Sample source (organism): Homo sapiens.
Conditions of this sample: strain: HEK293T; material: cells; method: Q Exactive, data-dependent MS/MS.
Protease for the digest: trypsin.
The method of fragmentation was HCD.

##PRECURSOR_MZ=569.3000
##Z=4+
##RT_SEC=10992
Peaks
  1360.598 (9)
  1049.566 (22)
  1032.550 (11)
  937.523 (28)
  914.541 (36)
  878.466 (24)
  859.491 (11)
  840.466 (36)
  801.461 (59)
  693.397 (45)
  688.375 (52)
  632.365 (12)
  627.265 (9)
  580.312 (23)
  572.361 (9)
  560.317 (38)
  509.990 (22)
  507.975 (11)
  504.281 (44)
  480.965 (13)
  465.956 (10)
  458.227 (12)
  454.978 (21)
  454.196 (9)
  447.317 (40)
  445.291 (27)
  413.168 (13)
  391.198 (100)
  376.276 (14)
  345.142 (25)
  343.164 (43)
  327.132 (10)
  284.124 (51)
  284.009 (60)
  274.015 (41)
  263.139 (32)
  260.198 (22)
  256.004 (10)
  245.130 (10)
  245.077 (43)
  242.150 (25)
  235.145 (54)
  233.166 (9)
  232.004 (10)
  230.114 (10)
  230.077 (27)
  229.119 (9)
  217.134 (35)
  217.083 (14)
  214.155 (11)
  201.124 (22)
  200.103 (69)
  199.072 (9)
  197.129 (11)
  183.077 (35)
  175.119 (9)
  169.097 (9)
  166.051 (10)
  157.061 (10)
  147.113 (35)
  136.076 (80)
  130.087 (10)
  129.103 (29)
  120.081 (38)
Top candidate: YVQLPADEVDTQLLQDAARK with an M+1 precursor [90%]
Mods: none; Calculated mass: 2272.1699 Da; Taxon: Homo sapiens; Precursor neutral mass: 2273.171 Da (M+1 peak); Order taken from the database: Y1-V2, P5-Q12, A17-R19
Fragment matches:
129.103 → y1-H2O
130.087 → y1-NH3
136.076 → imm. Y
147.113 → y1
235.145 → a2
245.130 → b2-H2O
263.139 → b2
284.124 → internal PAD
327.132 → internal DTQ-H2O
345.142 → internal DTQ
391.198 → b3
413.168 → internal PADE
445.291 → y4
458.227 → internal DTQL
504.281 → b4
560.317 → y5
627.265 → internal PADEVD
688.375 → y6
801.461 → y7
914.541 → y8